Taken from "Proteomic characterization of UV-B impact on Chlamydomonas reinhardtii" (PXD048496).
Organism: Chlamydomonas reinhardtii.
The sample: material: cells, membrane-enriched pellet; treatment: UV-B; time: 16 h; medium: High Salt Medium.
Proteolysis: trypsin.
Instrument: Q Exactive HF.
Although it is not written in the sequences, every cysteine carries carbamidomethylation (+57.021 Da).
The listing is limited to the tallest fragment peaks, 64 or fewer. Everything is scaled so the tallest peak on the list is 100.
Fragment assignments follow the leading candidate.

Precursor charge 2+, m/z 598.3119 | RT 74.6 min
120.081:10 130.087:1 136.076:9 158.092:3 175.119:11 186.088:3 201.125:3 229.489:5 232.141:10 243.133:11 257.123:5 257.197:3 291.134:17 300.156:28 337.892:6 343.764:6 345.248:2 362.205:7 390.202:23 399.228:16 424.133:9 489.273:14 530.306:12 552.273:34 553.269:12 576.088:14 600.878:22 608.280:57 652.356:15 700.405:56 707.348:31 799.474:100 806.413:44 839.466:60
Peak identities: 175.119 y1; 232.141 y2; 608.280 y6; 707.348 y7; 806.413 y8; 291.134 b2; 390.202 b3; 489.273 b4; 158.092 y1-NH3; 362.205 a3; 120.081 imm(F); 136.076 imm(Y)
Top candidate: [Formyl]-VYVVVGGFDGR
Probability: 90%
Elemental formula: C55H82N14O16
Error: +5.0 ppm
Matched intensity: 36%
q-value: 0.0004